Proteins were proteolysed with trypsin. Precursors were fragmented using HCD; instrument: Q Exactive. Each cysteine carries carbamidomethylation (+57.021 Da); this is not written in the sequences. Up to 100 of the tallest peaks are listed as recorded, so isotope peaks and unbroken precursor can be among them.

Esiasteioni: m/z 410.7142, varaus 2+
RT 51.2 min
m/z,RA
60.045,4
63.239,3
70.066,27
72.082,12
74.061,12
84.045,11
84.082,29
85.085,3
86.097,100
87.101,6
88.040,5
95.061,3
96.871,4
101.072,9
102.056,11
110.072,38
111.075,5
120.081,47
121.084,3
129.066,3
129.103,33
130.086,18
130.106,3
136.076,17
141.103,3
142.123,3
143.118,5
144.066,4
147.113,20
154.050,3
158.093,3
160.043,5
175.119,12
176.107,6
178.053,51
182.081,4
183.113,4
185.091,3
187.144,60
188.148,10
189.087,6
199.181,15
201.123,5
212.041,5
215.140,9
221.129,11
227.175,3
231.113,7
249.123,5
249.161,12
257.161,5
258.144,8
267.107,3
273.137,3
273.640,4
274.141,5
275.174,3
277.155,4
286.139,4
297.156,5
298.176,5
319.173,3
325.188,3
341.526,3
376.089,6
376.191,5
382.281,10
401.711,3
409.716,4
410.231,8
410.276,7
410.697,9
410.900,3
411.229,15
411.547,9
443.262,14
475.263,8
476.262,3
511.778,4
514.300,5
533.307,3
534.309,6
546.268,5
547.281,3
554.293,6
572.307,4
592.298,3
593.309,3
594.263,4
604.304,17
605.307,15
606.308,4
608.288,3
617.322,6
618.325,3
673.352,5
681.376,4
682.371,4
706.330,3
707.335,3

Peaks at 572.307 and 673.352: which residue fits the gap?
Observed 101.045, residue mass 101.048, matched to threonine (T).

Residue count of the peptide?
7 amino acid residues.

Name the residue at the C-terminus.
K, lysine.

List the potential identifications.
{"FTEPAQK": "95%"}

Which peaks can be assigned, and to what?
| m/z | ion |
|---|---|
| 70.066 | immonium P |
| 74.061 | immonium T |
| 84.045 | immonium E-H2O |
| 84.082 | immonium K-NH3 |
| 85.085 | immonium K-NH3 isotope |
| 101.072 | immonium Q |
| 102.056 | immonium E |
| 120.081 | immonium F |
| 121.084 | immonium F isotope |
| 129.103 | y1-H2O |
| 130.086 | y1-NH3 |
| 130.106 | y1-H2O isotope |
| 147.113 | y1 |
| 221.129 | a2 |
| 231.113 | b2-H2O |
| 249.123 | b2 |
| 257.161 | y2-H2O |
| 258.144 | y2-NH3 |
| 275.174 | y2 |
| 297.156 | PAQ internal |
| 401.711 | prec-H2O++ |
| 443.262 | y4 |
| 554.293 | y5-H2O |
| 572.307 | y5 |
| 673.352 | y6 |

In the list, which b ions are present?
b2.

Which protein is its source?
Nucleoporin NUP1 (NUP1, P20676), residues 638 to 644 (shared; other genes: 1).

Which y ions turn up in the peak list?
y1, y2, y4, y5 and y6.